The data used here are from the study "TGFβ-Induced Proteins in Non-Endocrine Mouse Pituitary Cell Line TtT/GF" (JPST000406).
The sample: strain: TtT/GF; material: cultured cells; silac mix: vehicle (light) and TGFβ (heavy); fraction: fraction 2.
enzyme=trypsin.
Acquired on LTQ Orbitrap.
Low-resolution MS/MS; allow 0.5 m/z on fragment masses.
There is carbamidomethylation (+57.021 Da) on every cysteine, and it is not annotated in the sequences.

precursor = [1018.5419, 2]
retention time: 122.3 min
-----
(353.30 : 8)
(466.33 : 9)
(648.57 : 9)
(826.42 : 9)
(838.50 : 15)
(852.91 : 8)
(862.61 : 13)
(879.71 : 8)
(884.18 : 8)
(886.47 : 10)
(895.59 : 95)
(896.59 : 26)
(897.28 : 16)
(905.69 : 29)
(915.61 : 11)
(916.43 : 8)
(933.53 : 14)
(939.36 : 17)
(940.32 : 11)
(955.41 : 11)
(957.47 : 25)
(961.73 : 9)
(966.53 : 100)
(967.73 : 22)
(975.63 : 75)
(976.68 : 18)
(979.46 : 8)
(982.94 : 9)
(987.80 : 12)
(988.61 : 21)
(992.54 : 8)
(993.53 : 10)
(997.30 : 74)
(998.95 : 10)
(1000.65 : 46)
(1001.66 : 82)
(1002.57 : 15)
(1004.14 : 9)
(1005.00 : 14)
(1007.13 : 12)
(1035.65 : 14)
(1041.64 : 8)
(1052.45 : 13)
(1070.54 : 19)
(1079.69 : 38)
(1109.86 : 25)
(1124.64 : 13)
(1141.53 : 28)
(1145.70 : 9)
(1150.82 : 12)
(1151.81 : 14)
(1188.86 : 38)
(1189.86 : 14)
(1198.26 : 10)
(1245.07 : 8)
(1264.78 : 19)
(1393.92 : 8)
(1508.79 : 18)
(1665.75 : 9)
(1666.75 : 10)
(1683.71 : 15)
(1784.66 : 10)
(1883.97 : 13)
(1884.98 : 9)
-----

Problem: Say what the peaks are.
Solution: [(353.30, "y3 +TVK(+6)"), (466.33, "y4 +L"), (838.50, "y7 +NEE"), (895.59, "y8 +G"), (966.53, "y9 +A"), (1079.69, "y10 +L"), (1150.82, "y11 +A"), (1264.78, "y12 +N"), (1393.92, "y13 +E"), (1508.79, "y14 +D"), (905.69, "y17(2+) +SLT"), (886.47, "b8"), (957.47, "b9 +A"), (1070.54, "b10 +L"), (1141.53, "b11 +A"), (1683.71, "b16"), (1883.97, "b18 +TV"), (852.91, "y16-18(2+)"), (939.36, "b9-18"), (1052.45, "b10-18"), (1124.64, "b11-17"), (1665.75, "b16-18"), (1666.75, "b16-17"), (896.59, "y8 iso1"), (940.32, "b9-18 iso1"), (967.73, "y9 iso1"), (1884.98, "b18 iso1")]

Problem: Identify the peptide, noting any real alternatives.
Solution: LISLTDENALAGNEELTVK(+6) [high]

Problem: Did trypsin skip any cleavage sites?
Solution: Zero.

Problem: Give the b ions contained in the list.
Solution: b8, b9, b10, b11, b16 and b18.